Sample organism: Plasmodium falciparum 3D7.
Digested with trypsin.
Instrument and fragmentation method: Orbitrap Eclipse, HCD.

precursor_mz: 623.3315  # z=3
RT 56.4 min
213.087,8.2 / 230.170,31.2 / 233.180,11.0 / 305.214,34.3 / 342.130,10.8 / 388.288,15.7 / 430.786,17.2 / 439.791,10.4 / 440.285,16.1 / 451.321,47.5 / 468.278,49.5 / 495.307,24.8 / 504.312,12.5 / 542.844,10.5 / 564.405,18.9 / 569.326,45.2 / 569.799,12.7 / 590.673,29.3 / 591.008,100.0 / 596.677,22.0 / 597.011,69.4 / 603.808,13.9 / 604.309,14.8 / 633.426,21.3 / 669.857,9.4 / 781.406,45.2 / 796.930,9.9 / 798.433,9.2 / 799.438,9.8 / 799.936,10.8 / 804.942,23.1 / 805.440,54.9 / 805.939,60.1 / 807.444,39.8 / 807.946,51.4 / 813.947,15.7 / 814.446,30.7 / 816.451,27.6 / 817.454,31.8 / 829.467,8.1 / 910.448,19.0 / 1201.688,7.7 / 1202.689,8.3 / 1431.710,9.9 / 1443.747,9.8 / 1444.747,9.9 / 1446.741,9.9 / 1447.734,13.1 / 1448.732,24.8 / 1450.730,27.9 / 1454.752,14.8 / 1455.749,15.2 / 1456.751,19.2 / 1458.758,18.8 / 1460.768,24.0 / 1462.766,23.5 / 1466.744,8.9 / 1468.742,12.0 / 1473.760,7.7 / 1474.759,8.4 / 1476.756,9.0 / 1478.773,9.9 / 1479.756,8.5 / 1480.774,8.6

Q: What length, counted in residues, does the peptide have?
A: A total of 10 residues.

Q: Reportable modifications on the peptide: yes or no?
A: Yes, it has a TMTpro tag on the N-terminus, phosphorylation on S8 and a TMTpro tag on K10.

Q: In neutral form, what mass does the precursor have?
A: The expression (m/z − 1.00728) × 3 evaluates to 1866.973 Da.

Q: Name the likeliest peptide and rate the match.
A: [TMTpro]-YTPDEARS[Phospho]LK[TMTpro]
Probability: 0.99

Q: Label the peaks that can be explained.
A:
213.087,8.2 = ? / 230.170,31.2 = ? / 233.180,11.0 = ? / 305.214,34.3 = intact tag / 342.130,10.8 = internal-PDE / 388.288,15.7 = ? / 430.786,17.2 = y5-H3PO4++ / 439.791,10.4 = ? / 440.285,16.1 = a1+ / 451.321,47.5 = y1+ / 468.278,49.5 = b1+ / 495.307,24.8 = y6-H3PO4++ / 504.312,12.5 = ? / 542.844,10.5 = ? / 564.405,18.9 = y2+ / 569.326,45.2 = b2+ / 569.799,12.7 = ? / 590.673,29.3 = p-H3PO4+++ / 591.008,100.0 = ? / 596.677,22.0 = ? / 597.011,69.4 = ? / 603.808,13.9 = b8-H3PO4++ / 604.309,14.8 = b8-H3PO4++ isotope / 633.426,21.3 = y3-H3PO4+ / 669.857,9.4 = ? / 781.406,45.2 = b4+ / 796.930,9.9 = ? / 798.433,9.2 = ? / 799.438,9.8 = ? / 799.936,10.8 = ? / 804.942,23.1 = ? / 805.440,54.9 = ? / 805.939,60.1 = ? / 807.444,39.8 = ? / 807.946,51.4 = ? / 813.947,15.7 = ? / 814.446,30.7 = ? / 816.451,27.6 = ? / 817.454,31.8 = ? / 829.467,8.1 = ? / 910.448,19.0 = b5+ / 1201.688,7.7 = y8-H3PO4+ / 1202.689,8.3 = y8-H3PO4+ isotope / 1431.710,9.9 = ? / 1443.747,9.8 = ? / 1444.747,9.9 = ? / 1446.741,9.9 = ? / 1447.734,13.1 = ? / 1448.732,24.8 = ? / 1450.730,27.9 = ? / 1454.752,14.8 = ? / 1455.749,15.2 = ? / 1456.751,19.2 = ? / 1458.758,18.8 = ? / 1460.768,24.0 = ? / 1462.766,23.5 = ? / 1466.744,8.9 = ? / 1468.742,12.0 = ? / 1473.760,7.7 = ? / 1474.759,8.4 = ? / 1476.756,9.0 = ? / 1478.773,9.9 = ? / 1479.756,8.5 = ? / 1480.774,8.6 = ?